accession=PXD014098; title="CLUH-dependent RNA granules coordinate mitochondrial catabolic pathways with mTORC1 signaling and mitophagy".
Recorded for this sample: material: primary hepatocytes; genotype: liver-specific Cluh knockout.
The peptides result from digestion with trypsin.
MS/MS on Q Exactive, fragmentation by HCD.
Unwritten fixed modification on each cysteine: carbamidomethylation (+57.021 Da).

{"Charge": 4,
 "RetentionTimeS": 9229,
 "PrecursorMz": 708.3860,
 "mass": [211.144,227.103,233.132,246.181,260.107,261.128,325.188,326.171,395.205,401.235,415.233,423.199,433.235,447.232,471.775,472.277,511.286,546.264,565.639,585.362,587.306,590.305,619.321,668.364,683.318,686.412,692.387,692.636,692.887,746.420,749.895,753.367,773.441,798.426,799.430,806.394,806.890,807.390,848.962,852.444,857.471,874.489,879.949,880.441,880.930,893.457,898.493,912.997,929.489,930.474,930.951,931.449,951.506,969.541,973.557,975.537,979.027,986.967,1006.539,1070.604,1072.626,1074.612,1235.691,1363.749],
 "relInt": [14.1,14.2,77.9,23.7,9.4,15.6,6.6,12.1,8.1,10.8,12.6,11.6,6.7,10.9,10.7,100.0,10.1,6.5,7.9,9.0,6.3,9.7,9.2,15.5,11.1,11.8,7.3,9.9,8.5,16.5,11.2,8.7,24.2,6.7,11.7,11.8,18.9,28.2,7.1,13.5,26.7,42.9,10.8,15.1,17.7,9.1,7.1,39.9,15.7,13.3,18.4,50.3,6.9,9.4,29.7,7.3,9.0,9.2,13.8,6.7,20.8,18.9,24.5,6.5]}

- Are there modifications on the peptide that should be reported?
  Yes. To report: oxidation on M1.

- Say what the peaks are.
  246.181 is y2 +VK, 472.277 is y4 +PE, 585.362 is y5 +I, 686.412 is y6 +T, 773.441 is y7 +S, 874.489 is y8 +T, 973.557 is y9 +V, 1072.626 is y10 +V, 1235.691 is y11 +Y, 1363.749 is y12 +Q, 912.997 is y16²⁺, 969.541 is y17²⁺ +I, 1074.612 is y19²⁺ +PL, 857.471 is y23³⁺, 261.128 is b2 +M(+15.99)I, 546.264 is b5 +GLD, 683.318 is b6 +H, 893.457 is b8 +PL, 447.232 is b8²⁺, 1006.539 is b9 +I, 798.426 is b14²⁺, 879.949 is b15²⁺ +Y, 929.489 is b16²⁺ +V, 979.027 is b17²⁺ +V, 619.321 is b6-CH4SO, 233.132 is a2, 692.387 is precursor-CH4SO⁴⁺, 211.144 is int. PL, 227.103 is int. PE, 325.188 is int. PVQ, 326.171 is int. PEV, 423.199 is int. GLDH, 590.305 is int. PVQHQ, 753.367 is int. PVQHQY, 692.636 is precursor-CH4SO⁴⁺ iso1, 692.887 is precursor-CH4SO⁴⁺ iso2

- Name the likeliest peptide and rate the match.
  * M(+15.99)IGLDHPLIPVQHQYVVTSTIPEVK | 0.99

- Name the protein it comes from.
  Dimethylglycine dehydrogenase, mitochondrial (Dmgdh, Q9DBT9), residues 251 to 275.